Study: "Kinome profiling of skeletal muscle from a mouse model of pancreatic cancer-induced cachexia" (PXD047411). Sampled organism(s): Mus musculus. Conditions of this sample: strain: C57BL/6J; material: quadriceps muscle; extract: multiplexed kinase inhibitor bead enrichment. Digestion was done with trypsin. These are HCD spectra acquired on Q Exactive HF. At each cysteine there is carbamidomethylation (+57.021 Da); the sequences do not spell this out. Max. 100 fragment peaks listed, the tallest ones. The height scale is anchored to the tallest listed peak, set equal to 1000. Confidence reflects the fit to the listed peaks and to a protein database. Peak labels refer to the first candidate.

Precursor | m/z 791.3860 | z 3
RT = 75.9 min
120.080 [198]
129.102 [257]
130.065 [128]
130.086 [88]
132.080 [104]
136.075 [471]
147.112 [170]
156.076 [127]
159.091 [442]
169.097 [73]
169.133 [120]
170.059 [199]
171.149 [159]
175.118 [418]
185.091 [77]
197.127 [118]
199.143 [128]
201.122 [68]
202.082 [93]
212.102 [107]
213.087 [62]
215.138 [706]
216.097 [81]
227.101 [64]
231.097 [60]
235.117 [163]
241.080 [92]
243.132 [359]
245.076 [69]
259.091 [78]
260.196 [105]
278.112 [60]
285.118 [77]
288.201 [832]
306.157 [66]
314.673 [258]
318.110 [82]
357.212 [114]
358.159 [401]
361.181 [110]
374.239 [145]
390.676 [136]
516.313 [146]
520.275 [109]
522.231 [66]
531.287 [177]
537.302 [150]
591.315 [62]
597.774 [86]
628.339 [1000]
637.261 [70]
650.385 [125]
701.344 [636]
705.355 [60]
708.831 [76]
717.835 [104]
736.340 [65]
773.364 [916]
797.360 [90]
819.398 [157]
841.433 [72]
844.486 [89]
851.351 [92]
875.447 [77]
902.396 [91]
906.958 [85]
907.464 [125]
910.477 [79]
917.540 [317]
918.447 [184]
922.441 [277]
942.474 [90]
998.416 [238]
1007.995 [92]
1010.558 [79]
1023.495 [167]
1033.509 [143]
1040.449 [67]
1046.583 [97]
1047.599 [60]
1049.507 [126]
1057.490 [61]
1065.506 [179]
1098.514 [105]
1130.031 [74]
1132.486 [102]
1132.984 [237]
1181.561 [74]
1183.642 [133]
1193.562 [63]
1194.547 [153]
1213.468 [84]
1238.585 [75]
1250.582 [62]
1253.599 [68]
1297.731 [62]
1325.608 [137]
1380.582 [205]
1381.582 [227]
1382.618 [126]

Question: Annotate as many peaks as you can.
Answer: y1 +K (147.112); y2 +L (260.196); y3 +N (374.239); y4 +Y (537.302); y5 +L (650.385); y8 +PAV (917.540); y9 +E (1046.583); y10 +H (1183.642); y14++ (841.433); y15++ +M (906.958); y16++ +A (942.474); y17++ +M (1007.995); y18++ +D (1065.506); y19++ +E (1130.031); b2 +IE (243.132); b3 +D (358.159); y1-H2O (129.102); y1-NH3 (130.086); y3-NH3 (357.212); y4-NH3 (520.275); y16-CH4SO++ (910.477); y18-CH4SO++ (1033.509); a2 (215.138); int. DMA (318.110); Y immonium (136.075); y15++ isotope (907.464)

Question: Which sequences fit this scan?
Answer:
* IEDMAMM[+15.9949]THLHEPAVLYNLK | strong
* IEDMAM[+15.9949]MTHLHEPAVLYNLK | very weak
The doubt is over which residue is modified.
Another precursor seems to contribute: KDLYANNVMSGGTTMYPGIADR [z=3] - y1 (175.118); y3 (361.181); y5 (531.287); b5 (591.315); y6 (628.339); b6 (705.355); b7 (819.398); y8 (922.441); b9 (1049.507); y11 (1181.561); b11 (1193.562); y12 (1238.585); b12 (1250.582); y13 (1325.608)